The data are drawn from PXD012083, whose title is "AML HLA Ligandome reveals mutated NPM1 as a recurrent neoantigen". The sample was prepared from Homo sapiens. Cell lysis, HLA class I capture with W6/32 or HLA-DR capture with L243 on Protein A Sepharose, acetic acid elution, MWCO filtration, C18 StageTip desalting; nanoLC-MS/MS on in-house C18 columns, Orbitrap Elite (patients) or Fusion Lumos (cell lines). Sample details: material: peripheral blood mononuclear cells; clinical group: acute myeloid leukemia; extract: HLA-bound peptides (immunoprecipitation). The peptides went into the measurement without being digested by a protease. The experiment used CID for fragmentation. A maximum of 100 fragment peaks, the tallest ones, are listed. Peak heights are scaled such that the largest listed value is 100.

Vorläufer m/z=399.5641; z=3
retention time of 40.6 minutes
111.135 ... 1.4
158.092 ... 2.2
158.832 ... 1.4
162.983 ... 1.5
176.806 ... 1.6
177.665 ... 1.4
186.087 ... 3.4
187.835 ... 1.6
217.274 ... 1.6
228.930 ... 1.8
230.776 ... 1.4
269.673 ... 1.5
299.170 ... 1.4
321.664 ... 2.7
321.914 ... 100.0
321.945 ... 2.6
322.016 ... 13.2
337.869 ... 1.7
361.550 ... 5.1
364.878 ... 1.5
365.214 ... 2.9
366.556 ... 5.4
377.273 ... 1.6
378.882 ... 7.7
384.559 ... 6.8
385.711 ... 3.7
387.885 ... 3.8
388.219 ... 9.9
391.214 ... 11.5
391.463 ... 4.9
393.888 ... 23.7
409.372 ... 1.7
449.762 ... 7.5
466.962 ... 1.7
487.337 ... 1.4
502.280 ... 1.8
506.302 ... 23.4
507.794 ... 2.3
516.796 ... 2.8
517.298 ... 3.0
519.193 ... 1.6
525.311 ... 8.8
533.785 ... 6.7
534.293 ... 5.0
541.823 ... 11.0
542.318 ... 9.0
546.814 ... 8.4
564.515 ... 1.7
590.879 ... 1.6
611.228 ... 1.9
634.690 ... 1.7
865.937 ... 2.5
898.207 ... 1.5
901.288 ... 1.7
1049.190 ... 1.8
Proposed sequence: NAIKKYQKGF
Confidence in the match: secure, 99%
PTMs: none
Formula: C56H89N15O14
Calculated mass: 1195.6713 Da
Precursor error: -0.7 ppm
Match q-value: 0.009
From protein: Probable rRNA-processing protein EBP2 (EBNA1BP2, Q99848)
Protein positions: 197-206
Taxon: Homo sapiens
Neutral mass: 1195.670 Da
Residues whose order the peaks leave open: Y6-F10
Annotation:
158.092 → a2
186.087 → b2
269.673 → b5-17(2+)
299.170 → b3
321.664 → y5(2+)
337.869 → y8(3+)
361.550 → y9(3+)
385.711 → y6(2+)
393.888 → precursor-17(3+)
449.762 → y7(2+)
506.302 → y8(2+)
541.823 → y9(2+)